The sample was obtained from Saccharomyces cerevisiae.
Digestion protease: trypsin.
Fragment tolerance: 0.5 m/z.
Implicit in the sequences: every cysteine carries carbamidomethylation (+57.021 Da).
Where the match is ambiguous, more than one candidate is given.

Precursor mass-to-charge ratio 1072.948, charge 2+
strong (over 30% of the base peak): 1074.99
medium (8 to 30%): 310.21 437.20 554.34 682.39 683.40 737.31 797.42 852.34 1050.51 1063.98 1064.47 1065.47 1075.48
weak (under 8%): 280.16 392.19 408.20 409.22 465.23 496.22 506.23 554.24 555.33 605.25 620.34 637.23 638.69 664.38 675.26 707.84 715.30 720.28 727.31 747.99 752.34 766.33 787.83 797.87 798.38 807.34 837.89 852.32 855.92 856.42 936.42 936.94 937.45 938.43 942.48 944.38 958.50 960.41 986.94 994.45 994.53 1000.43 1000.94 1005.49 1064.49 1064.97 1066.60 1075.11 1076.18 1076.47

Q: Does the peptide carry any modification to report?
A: No, there is none to report.

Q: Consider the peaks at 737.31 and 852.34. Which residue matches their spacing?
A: The step is 115.03; aspartate (D) has residue mass 115.03 and matches it.

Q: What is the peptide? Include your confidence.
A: GTDYNADDLMHDDQPFYK
Estimated confidence: 99%
Close rivals: none

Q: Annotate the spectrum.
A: 554.34 y4, 682.39 y5, 737.31 b7, 683.40 y5 isotope, 1063.98 precursor-H2O++, 437.20 b4, 797.42 y6, 852.34 b8, 310.21 y2, 409.22 a4, 605.25 b6-NH3, 664.38 y5-H2O, 555.33 y4 isotope, 720.28 b7-NH3

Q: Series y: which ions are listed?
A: y2, y4, y5 and y6.

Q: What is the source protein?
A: Low-affinity glucose transporter HXT4 (HXT4, P32467), residues 553 to 570.